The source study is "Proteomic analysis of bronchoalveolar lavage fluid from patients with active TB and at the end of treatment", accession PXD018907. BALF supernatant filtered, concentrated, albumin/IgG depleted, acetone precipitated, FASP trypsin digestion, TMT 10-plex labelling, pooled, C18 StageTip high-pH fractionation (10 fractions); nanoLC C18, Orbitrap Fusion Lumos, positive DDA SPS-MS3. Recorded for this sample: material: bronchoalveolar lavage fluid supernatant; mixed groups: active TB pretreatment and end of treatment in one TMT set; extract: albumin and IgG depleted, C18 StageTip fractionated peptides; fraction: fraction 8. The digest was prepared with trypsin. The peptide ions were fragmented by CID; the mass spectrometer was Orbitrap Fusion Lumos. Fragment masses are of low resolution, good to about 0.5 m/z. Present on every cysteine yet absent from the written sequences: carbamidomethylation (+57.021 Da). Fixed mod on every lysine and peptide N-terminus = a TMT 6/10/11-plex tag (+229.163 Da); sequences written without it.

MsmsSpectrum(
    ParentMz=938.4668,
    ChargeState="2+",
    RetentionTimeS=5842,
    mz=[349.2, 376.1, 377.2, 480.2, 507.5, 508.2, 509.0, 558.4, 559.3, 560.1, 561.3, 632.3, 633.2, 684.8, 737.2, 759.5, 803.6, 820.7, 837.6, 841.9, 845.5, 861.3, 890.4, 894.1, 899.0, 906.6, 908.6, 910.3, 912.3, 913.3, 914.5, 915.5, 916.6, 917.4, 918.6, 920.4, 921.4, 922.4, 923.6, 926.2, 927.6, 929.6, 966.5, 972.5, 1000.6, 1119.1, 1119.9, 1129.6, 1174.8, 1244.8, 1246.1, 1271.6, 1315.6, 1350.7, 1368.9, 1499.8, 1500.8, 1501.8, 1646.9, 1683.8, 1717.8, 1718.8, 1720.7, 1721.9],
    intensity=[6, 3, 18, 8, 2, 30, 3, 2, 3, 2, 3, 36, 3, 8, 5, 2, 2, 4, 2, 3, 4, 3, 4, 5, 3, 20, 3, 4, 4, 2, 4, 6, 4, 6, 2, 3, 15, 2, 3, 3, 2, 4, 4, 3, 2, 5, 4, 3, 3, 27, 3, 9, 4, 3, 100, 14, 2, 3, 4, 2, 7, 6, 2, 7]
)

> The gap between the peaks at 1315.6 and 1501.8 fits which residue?
It works out to 186.2, which fits tryptophan (W) (residue mass 186.1).

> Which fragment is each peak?
a1 (349.2), b1 (377.2), a2 (480.2), b2 (508.2), y4 (561.3), y5 (632.3), y5 13C (633.2), y11++ (684.8), b5 (803.6), y7 (910.3), precursor-H2O++ (929.6), b6 (966.5), b7 (1129.6), b8 (1244.8), y10 (1271.6), b9 (1315.6), y11-H2O (1350.7), y11 (1368.9), y12 (1499.8), y12 13C (1500.8), b10 (1501.8), b12-H2O (1683.8)

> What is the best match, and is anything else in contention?
FMPPTYYDAWSLR [very high, 99%]

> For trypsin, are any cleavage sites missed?
None present.

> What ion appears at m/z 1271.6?
The ion y10 accounts for m/z 1271.6: the last 10 residues (PTYYDAWSLR), charge 1+.

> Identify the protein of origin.
Annexin A7 (ANXA7, P20073), residues 255 to 267.

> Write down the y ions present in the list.
y4, y5, y7, y10, y11 and y12.